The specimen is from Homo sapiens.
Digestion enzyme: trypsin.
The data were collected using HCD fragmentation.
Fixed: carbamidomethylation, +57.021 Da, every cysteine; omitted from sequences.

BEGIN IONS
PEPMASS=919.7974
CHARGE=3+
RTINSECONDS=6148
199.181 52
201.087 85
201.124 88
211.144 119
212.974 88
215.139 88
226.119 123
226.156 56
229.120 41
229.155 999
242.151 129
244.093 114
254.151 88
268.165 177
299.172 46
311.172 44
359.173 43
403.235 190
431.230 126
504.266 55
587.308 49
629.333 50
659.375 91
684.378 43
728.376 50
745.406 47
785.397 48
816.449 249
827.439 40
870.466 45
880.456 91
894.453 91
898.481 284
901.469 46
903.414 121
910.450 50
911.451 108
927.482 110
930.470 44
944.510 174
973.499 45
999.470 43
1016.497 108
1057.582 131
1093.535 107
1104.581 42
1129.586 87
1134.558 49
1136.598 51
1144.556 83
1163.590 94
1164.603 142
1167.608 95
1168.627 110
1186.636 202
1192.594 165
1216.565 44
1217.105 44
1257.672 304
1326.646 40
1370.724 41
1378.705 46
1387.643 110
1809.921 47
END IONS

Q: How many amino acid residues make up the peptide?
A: Length: 24 residues.

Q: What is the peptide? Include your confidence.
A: (carb)-KLDGETTDLQDQIAELQAQIDELK
Assignment confidence: 0.99

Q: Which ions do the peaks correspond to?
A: 229.120 -> b4^2+ | 268.165 -> b2-NH3 | 504.266 -> y4 | 629.333 -> y11^2+ | 728.376 -> y6-NH3 | 745.406 -> y6 | 816.449 -> y7 | 903.414 -> b8 | 927.482 -> y8-NH3 | 944.510 -> y8 | 999.470 -> b9-NH3 | 1016.497 -> b9 | 1057.582 -> y9 | 1144.556 -> b10 | 1168.627 -> y10-H2O | 1186.636 -> y10 | 1257.672 -> y11 | 1387.643 -> b12

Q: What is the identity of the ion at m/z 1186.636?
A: The peak at m/z 1186.636 is the ion y10, which here means the last 10 residues (ELQAQIDELK), charge 1+.